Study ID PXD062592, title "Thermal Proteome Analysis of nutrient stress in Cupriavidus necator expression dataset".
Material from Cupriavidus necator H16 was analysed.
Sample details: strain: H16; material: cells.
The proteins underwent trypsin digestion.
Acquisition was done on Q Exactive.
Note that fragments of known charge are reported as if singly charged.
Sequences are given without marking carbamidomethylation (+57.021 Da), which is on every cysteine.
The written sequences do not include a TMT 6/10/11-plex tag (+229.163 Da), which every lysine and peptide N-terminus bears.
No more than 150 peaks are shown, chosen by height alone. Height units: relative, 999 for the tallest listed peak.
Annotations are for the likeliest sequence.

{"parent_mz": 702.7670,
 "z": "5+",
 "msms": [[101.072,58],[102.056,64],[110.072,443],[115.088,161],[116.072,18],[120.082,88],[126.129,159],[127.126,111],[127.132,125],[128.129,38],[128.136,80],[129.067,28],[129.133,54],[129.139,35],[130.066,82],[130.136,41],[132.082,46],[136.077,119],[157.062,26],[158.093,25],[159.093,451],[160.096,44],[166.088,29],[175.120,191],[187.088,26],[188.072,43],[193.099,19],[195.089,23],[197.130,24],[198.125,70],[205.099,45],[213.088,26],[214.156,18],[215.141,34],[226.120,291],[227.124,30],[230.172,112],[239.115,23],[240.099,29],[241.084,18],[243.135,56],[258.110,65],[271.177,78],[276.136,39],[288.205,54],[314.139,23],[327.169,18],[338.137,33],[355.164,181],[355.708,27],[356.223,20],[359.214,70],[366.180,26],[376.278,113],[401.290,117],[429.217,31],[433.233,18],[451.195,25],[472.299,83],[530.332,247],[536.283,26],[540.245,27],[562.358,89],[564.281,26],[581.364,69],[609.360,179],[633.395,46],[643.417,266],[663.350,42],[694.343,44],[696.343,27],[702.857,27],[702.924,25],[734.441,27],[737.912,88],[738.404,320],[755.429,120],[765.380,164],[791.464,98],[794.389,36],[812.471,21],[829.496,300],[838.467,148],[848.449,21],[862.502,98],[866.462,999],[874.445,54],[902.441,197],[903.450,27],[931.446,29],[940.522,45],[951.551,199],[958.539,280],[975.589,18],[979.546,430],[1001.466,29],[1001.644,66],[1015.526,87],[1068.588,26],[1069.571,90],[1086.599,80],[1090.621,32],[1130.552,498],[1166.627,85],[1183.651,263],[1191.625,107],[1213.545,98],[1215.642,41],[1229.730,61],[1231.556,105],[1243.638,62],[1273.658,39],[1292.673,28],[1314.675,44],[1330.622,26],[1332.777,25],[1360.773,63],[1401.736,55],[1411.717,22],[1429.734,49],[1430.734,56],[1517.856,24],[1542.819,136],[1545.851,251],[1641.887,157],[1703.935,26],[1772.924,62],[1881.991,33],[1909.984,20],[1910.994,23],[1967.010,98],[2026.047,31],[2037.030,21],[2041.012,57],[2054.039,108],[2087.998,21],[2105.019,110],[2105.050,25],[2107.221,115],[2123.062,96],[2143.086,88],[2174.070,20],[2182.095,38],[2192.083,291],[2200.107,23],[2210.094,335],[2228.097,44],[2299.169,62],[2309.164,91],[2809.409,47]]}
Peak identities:
- y_1, 175.120
- y_2, 288.205
- y_3, 401.290
- y_4, 530.332
- y_5, 643.417
- y_6, 829.496
- y_7, 958.539
- y_8, 1086.599
- y_9, 1183.651
- b_1, 359.214
- b_2, 472.299
- b_3, 609.360
- b_4, 738.404
- b_5, 866.462
- b_6, 979.546
- b_8, 1191.625
- b_9, 1292.673
- b_10, 1429.734
- b_11, 1542.819
- b_12, 1641.887
- b_13, 1772.924
- b_14, 1909.984
- b_15, 1967.010
- b_16, 2054.039
- b_18, 2228.097
- y_1-17, 158.093
- y_2-17, 271.177
- y_6-17, 812.471
- y_7-18, 940.522
- y_8-18, 1068.588
- y_8-17, 1069.571
- y_9-17, 1166.627
- b_5-18, 848.449
- b_10-18, 1411.717
- b_16-17, 2037.030
- b_17-18, 2123.062
- b_18-18, 2210.094
- b_19-18, 2309.164
- a_3, 581.364
- a_5, 838.467
- a_6, 951.551
- a_10, 1401.736
- a_14, 1881.991
- a_16, 2026.047
- a_18, 2200.107
- internal HG, 195.089
- internal VP, 197.130
- internal PQ-28, 198.125
- internal PD, 213.088
- internal LE-28, 215.141
- internal PQ, 226.120
- internal TH, 239.115
- internal EQ-18, 240.099
- internal LE, 243.135
- internal EQ, 258.110
- internal PQE, 355.164
- internal EWL, 429.217
- internal PDTH, 451.195
- internal PDTHL, 564.281
- internal PDTHLV, 663.350
- imm Q, 101.072
- imm E, 102.056
- imm H, 110.072
- imm W, 159.093
- intact tag, 230.172
- reporter, 126.129
- reporter, 127.126
- reporter, 127.132
- reporter, 128.129
- reporter, 128.136
- reporter, 129.133
- reporter, 129.139
- reporter, 130.136
- imm W 13C, 160.096
- internal PQ 13C, 227.124
- b_10 13C, 1430.734
- b_14 13C, 1910.994
Call: EIHEQIPDTHLVMHGSSSVPQEWLEIIR
Posterior probability: 99%
Also possible: none found
Modifications: only the fixed ones; Chemical formula: C153[13C]4H246N41[15N]O47S; Precursor error: +0.3 ppm; Bond coverage: 25 of 27; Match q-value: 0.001; Precursor neutral mass: 3508.799 Da; Stretches of unproven order: P7-D8